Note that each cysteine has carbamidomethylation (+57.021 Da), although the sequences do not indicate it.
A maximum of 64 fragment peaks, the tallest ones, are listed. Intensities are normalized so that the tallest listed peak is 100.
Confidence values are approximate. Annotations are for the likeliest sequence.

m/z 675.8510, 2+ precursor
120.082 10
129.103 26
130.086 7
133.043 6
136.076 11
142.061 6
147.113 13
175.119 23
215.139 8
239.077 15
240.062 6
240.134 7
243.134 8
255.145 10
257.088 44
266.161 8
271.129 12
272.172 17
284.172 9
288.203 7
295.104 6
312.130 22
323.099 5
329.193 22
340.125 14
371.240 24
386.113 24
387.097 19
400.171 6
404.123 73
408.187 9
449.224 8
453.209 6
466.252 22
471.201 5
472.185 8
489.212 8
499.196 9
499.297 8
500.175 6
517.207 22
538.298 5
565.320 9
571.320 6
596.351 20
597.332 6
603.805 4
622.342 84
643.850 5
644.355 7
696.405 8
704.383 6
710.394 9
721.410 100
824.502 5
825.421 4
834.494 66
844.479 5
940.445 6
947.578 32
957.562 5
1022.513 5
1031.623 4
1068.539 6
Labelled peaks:
175.119  y1 +R
272.172  y2 +P
329.193  y3 +G
466.252  y4 +H
565.320  y5 +V
622.342  y6 +G
721.410  y7 +V
834.494  y8 +L
947.578  y9 +L
597.332  y11 2+ +N(deam)M
404.123  b3 +(carb)-NN(deam)M
517.207  b4 +L
1022.513  b9
255.145  y2-NH3
449.224  y4-NH3
704.383  y7-NH3
386.113  b3-H2O
387.097  b3-NH3
499.196  b4-H2O
489.212  a4
Interpretation: (carb)-NN(deam)MLLVGVHGPR (0.70) or (carb)-N(deam)NMLLVGVHGPR (0.25)
Source protein: Filamin-A (FLNA, P21333) | Residues: 2587-2598 | Organism: Homo sapiens | Neutral mass: 1349.687 Da

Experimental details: Source organism: Homo sapiens. Sample details: clinical group: histologically normal; time: fetal; material: gut; extract: basic reversed-phase peptide fractionation; method: basic reversed-phase fractionation, LTQ Orbitrap Elite; fraction: 18. Tandem mass spectra were obtained by HCD.